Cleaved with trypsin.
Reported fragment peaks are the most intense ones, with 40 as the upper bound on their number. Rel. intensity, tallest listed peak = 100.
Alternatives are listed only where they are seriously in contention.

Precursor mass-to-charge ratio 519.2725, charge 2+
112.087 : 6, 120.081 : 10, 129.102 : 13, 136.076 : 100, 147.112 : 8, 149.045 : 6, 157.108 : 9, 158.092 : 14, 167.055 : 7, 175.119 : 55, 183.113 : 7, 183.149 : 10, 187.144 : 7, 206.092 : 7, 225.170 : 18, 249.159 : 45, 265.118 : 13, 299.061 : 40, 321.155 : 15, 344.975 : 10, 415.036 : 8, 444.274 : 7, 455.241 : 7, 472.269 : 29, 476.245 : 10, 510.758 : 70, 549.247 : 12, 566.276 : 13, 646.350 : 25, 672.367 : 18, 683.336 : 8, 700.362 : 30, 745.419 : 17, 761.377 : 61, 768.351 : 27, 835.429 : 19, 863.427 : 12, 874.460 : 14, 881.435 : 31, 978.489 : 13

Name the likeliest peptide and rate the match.
RLAMPMYR (99%)

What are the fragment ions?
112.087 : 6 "Imm-R-17", 120.081 : 10 "?", 129.102 : 13 "?", 136.076 : 100 "Imm-Y", 147.112 : 8 "?", 149.045 : 6 "?", 157.108 : 9 "y1-18", 158.092 : 14 "y1-17", 167.055 : 7 "?", 175.119 : 55 "y1", 183.113 : 7 "?", 183.149 : 10 "?", 187.144 : 7 "?", 206.092 : 7 "?", 225.170 : 18 "?", 249.159 : 45 "?", 265.118 : 13 "?", 299.061 : 40 "?", 321.155 : 15 "y2-17", 344.975 : 10 "?", 415.036 : 8 "?", 444.274 : 7 "a4", 455.241 : 7 "b4-17", 472.269 : 29 "b4", 476.245 : 10 "?", 510.758 : 70 "precursor-17^2+", 549.247 : 12 "y4-17", 566.276 : 13 "y4", 646.350 : 25 "?", 672.367 : 18 "a6", 683.336 : 8 "b6-17", 700.362 : 30 "b6", 745.419 : 17 "?", 761.377 : 61 "?", 768.351 : 27 "y6", 835.429 : 19 "a7", 863.427 : 12 "b7", 874.460 : 14 "?", 881.435 : 31 "y7", 978.489 : 13 "?"

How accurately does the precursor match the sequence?
That is an error of -0.6 ppm, since the calculated m/z is 519.2728.

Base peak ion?
The ion at m/z 136.076 is Imm-Y, corresponding to the immonium ion of tyrosine.

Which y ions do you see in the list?
y1, y4, y6 and y7.

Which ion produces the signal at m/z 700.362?
m/z 700.362 is labelled b6, which refers to the first 6 residues (RLAMPM), charge 1+.